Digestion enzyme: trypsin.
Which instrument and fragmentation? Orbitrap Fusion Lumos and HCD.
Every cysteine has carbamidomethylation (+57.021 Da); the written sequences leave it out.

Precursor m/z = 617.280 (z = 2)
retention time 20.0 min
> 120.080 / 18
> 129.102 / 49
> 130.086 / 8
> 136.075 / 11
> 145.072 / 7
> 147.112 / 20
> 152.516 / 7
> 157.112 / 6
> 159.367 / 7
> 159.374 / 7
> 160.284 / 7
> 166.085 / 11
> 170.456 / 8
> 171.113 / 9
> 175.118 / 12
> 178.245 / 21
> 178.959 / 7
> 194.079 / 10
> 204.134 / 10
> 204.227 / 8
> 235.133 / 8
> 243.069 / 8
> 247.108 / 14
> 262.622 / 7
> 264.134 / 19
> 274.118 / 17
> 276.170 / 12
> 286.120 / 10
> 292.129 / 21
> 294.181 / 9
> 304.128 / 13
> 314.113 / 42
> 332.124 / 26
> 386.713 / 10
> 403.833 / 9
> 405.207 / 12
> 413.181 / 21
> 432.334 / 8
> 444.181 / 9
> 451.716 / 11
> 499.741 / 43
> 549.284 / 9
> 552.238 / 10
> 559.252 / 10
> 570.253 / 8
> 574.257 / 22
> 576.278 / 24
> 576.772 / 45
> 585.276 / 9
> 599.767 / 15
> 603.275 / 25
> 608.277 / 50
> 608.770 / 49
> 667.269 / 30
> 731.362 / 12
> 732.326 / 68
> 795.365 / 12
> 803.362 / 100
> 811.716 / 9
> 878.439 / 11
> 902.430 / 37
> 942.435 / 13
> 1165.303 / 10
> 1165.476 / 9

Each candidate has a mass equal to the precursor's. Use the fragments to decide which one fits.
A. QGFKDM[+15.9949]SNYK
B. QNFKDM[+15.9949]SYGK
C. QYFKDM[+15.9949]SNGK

C, QYFKDM[+15.9949]SNGK. Per candidate, the matched b and y ions number 2 for A, 2 for B and 8 for C.

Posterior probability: 0.99
Ion assignments:
prec-H2O++	608.277
prec-NH3++	608.770
y1-H2O+	129.102
y6+	667.269
y6-CH4SO+	603.275
b2+	292.129
y1+	147.112
a2+	264.134
immonium F	120.080
b2-H2O+	274.118
y8+	942.435
y7+	795.365
y4+	405.207
y7-CH4SO+	731.362
immonium Y	136.075
y8-CH4SO+	878.439
y5+	552.238
y2+	204.134
b4-H2O+	549.284
y1-NH3+	130.086